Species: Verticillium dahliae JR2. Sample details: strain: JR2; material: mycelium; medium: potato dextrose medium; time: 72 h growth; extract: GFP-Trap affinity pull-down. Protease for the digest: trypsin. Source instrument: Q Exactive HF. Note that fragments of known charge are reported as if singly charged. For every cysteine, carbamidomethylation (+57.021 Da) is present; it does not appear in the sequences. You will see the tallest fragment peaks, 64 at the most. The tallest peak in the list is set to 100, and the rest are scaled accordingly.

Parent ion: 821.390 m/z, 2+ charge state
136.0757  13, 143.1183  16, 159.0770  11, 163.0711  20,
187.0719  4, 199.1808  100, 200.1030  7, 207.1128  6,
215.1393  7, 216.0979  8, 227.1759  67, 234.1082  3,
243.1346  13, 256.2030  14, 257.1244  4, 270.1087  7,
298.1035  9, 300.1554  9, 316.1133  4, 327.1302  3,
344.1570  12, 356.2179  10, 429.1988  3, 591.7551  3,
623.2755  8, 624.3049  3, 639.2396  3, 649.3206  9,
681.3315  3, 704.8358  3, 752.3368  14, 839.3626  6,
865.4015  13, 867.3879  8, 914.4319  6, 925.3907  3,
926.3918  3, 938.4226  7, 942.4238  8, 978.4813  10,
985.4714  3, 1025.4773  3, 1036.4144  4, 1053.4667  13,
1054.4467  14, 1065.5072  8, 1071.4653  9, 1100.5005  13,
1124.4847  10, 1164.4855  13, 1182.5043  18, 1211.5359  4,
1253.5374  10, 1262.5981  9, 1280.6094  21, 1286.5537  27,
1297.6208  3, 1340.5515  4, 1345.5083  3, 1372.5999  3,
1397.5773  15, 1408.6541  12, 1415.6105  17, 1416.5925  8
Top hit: LLEGEDAHLSSQQASG, 99%
Modified residues: none
Molecular formula: C67H108N20O28
Matched intensity: 64%
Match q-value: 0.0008
Source protein: Keratin, type I cytoskeletal 16 (KRT16, P08779)
Location: 420-435
Taxon: Homo sapiens
Neutral mass: 1640.765 Da
Annotated peaks: AS internal at 159.08, y2 at 163.07, EG internal at 187.07, a2 at 199.18, QA internal at 200.10, LE-CO internal at 215.14, y3-H2O at 216.10, b2 at 227.18, y3 at 234.11, LE internal at 243.13, QQ internal at 257.12, EGE-H2O internal at 298.10, LEG internal at 300.16, EGE internal at 316.11, y4-H2O at 344.16, b3 at 356.22, LEGE internal at 429.20, b13++ at 704.84, b8 at 865.40, y9 at 914.43, b9 at 978.48, y10 at 985.47, b10 at 1065.51, y11 at 1100.50, y12-H2O at 1211.54, b12-H2O at 1262.60, b12 at 1280.61, y13 at 1286.55, y14-H2O at 1397.58, b13 at 1408.65, y14 at 1415.61